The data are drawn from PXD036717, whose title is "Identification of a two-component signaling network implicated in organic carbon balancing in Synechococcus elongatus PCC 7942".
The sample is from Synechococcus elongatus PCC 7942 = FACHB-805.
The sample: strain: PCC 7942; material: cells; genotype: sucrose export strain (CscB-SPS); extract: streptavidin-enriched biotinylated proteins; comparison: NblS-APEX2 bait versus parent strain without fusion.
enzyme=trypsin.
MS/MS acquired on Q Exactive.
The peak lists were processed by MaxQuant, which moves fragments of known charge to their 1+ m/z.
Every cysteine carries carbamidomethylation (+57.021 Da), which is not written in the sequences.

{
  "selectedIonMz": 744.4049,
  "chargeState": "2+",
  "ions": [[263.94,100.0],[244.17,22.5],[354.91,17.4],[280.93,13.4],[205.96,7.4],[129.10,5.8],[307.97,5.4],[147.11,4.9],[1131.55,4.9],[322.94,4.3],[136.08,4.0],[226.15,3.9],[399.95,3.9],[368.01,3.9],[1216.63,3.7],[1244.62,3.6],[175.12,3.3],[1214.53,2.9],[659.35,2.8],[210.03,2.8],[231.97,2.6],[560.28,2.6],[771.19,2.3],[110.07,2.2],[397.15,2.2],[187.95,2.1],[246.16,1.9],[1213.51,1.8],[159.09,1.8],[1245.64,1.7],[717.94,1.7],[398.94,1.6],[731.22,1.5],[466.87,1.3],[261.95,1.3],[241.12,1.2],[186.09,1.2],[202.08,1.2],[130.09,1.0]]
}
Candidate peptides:
1. NADRFTAVGAQIPK | fairly confident, 90%
PTMs: none
Chemical formula: C65H106N20O20
Theoretical neutral mass: 1486.7892 Da
Precursor mass error: +4.0 ppm
Explained intensity: 17%
Bond coverage: 4 of 13
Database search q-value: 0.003
Protein match: ATP-dependent zinc metalloprotease FtsH (ftsH, Q31RJ0)
Location: 179-192
Observed mass: 1486.795 Da
Order taken from the database: N1-A2, D3-Q11
Marked peaks:
244.17,y2
129.10,y1-H2O
147.11,y1
1131.55,b11
226.15,y2-H2O
186.09,b2
130.09,y1-NH3